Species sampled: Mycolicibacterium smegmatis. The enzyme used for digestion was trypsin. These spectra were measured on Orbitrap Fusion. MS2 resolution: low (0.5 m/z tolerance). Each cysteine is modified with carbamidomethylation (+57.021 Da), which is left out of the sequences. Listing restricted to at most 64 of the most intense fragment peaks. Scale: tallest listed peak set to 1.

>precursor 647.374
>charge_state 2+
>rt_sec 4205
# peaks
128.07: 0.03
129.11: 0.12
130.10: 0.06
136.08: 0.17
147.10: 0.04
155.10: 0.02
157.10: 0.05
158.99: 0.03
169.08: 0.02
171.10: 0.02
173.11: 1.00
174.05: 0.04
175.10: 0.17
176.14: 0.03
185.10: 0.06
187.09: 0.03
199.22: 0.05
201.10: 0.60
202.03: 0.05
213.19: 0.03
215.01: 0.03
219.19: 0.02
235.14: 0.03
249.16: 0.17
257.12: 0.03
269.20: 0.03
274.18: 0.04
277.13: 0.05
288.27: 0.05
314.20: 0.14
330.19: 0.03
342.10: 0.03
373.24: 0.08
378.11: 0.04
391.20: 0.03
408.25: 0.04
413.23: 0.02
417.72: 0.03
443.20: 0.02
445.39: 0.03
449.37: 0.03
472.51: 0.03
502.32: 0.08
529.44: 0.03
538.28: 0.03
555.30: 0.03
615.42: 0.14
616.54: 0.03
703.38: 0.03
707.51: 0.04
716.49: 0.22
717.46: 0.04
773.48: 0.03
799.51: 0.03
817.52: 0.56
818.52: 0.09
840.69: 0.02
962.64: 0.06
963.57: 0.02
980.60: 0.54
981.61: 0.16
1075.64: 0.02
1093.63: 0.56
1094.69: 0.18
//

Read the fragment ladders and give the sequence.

Taking the precursor at m/z 647.374 with its charge of 2+, we get a neutral mass of 1292.733 Da.

y ladder from the C-terminus, baseline water + proton = 19.018:
y1 175.10: +156.08 = R
y2 274.18: +99.08 = V
y3 373.24: +99.06 = V
y4 502.32: +129.08 = E
y5 615.42: +113.10 = L/I
y6 716.49: +101.07 = T
y7 817.52: +101.03 = T
y8 980.60: +163.08 = Y
y9 1093.63: +113.03 = L/I
From the last y ion to the whole peptide (MH+): 200.11 = maybe A + E, or L/I + S, or T + V; order not shown

b ions in order from the N-terminus, measured from a proton (1.007):
b2 201.10: +200.09 = maybe A + E, or L/I + S, or T + V; order not shown
b3 314.20: +113.10 = L/I

These steps get as far as [gap 200.09]LYTTLEVVR, leaving the gaps open. Mass does not tell L from I, so L stands for either.

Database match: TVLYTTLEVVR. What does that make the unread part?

The gap of 200.09 is TV, calculated 200.116.
Whole peptide: calculated 1292.734 Da, measured 1292.733.

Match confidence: secure
Assignments: {"173.11": "a2", "201.10": "b2", "817.52": "y7", "1093.63": "y9", "980.60": "y8", "716.49": "y6", "1094.69": "y9 isotope", "175.10": "y1", "136.08": "immonium Y", "981.61": "y8 isotope", "615.42": "y5", "314.20": "b3", "818.52": "y7 isotope", "502.32": "y4", "373.24": "y3", "962.64": "y8-18", "157.10": "y1-18", "717.46": "y6 isotope", "274.18": "y2", "257.12": "y2-17", "799.51": "y7-18", "616.54": "y5 isotope", "449.37": "a4", "1075.64": "y9-18"}